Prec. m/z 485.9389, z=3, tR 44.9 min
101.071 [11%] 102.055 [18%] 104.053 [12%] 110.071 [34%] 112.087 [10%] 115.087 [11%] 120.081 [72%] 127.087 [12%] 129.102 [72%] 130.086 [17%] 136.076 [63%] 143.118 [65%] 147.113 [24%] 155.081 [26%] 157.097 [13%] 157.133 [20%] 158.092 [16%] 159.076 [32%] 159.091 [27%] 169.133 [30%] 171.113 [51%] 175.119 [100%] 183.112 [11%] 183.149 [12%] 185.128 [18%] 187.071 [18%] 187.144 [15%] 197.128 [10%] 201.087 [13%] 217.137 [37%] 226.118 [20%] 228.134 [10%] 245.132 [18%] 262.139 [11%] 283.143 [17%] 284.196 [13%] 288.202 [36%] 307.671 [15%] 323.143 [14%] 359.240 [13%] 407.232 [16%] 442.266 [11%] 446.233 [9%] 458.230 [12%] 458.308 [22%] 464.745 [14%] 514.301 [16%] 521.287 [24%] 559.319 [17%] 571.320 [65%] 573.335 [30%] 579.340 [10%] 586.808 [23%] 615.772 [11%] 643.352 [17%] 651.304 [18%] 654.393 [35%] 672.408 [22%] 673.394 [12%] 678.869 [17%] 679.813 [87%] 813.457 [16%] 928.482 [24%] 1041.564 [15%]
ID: VALMLDNKGPEIR
Confidence in the match: near certain, 99%
Other contenders: n/a
Modifications: none; Chemical formula: C63H110N18O19S; Monoisotopic mass: 1454.7915 Da; Matched intensity: 36%; Measured neutral mass: 1454.795 Da; Order not shown by the fragments: N7-K8, P10-E11
Peak labels:
101.071 [11%](?) 102.055 [18%](E immonium) 104.053 [12%](M immonium) 110.071 [34%](?) 112.087 [10%](R-NH3 immonium) 115.087 [11%](?) 120.081 [72%](?) 127.087 [12%](?) 129.102 [72%](?) 130.086 [17%](?) 136.076 [63%](?) 143.118 [65%](a2) 147.113 [24%](?) 155.081 [26%](?) 157.097 [13%](?) 157.133 [20%](?) 158.092 [16%](y1-NH3) 159.076 [32%](?) 159.091 [27%](?) 169.133 [30%](?) 171.113 [51%](b2) 175.119 [100%](y1) 183.112 [11%](?) 183.149 [12%](?) 185.128 [18%](?) 187.071 [18%](?) 187.144 [15%](?) 197.128 [10%](?) 201.087 [13%](?) 217.137 [37%](?) 226.118 [20%](?) 228.134 [10%](?) 245.132 [18%](?) 262.139 [11%](?) 283.143 [17%](?) 284.196 [13%](b3) 288.202 [36%](y2) 307.671 [15%](?) 323.143 [14%](?) 359.240 [13%](?) 407.232 [16%](y7++) 442.266 [11%](?) 446.233 [9%](?) 458.230 [12%](?) 458.308 [22%](?) 464.745 [14%](y8++) 514.301 [16%](y4) 521.287 [24%](y9++) 559.319 [17%](?) 571.320 [65%](y5) 573.335 [30%](?) 579.340 [10%](?) 586.808 [23%](y10++) 615.772 [11%](?) 643.352 [17%](b6) 651.304 [18%](?) 654.393 [35%](?) 672.408 [22%](?) 673.394 [12%](?) 678.869 [17%](y12++) 679.813 [87%](?) 813.457 [16%](y7) 928.482 [24%](y8) 1041.564 [15%](y9)

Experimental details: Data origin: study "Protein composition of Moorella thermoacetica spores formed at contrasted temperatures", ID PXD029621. The origin of the sample is Moorella thermoacetica ATCC 39073. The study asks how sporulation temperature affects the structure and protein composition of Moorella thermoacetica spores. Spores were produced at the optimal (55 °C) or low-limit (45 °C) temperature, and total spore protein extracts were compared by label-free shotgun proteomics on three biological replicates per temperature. Conditions of this sample: strain: ATCC 39073; material: spores; treatment: sporulation at 55 °C; medium: meat liver agar; extract: total spore protein extract. The proteins had been digested by trypsin. Recorded with HCD fragmentation (instrument: Exactive Plus).